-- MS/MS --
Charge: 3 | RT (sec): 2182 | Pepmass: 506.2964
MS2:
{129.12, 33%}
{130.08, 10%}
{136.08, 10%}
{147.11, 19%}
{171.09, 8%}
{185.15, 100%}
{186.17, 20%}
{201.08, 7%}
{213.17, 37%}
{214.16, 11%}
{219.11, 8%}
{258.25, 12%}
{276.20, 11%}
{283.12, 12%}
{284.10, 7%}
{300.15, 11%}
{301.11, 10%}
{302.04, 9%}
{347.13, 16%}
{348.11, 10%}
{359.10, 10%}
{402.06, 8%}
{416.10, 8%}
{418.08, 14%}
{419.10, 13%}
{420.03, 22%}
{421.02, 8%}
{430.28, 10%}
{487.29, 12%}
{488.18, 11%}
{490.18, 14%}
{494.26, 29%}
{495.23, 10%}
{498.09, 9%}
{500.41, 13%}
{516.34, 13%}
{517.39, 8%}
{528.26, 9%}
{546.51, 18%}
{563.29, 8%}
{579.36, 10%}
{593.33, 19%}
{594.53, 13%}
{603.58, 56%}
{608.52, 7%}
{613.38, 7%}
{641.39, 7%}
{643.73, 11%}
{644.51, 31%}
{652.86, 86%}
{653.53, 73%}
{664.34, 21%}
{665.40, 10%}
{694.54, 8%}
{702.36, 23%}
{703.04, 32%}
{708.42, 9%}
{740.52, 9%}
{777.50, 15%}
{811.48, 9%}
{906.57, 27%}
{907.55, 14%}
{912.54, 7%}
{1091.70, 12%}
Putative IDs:
- LVVNGKEIAVFAEK | near certain
Mods: none
Precursor mass error: +0.9 ppm
Share of listed intensity explained: 50%
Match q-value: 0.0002
Protein's organism: Ruminiclostridium cellulolyticum
Residues the ladder does not order: G5-E7
Fragment ions:
129.12 y1-H2O
147.11 y1
185.15 a2
213.17 b2
276.20 y2
347.13 y3
494.26 y4
495.23 y4 13C
500.41 precursor-H2O 3+
546.51 y10 2+
593.33 y5
603.58 y11 2+
652.86 y12 2+
664.34 y6
665.40 y6 13C
702.36 y13 2+
740.52 b7
777.50 y7
906.57 y8 or b9-H2O
1091.70 y10

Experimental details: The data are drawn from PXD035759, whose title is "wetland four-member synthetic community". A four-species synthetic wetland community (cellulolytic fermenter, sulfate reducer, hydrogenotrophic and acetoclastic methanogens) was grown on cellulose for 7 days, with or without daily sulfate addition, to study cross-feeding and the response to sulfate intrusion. Experimental condition: organism: Ruminiclostridium cellulolyticum + Desulfovibrio vulgaris + Methanospirillum hungatei + Methanosaeta concilii; strain: H10 + Hildenborough + JF-1 + GP6; material: cells (quad-culture cell pellet); medium: modified VM medium with 10 g/L cellulose. Proteins were cut into peptides with trypsin. Instrument = LTQ Orbitrap Elite; fragmentation = HCD. Fragments were measured at unit resolution, so match them within 0.5 m/z.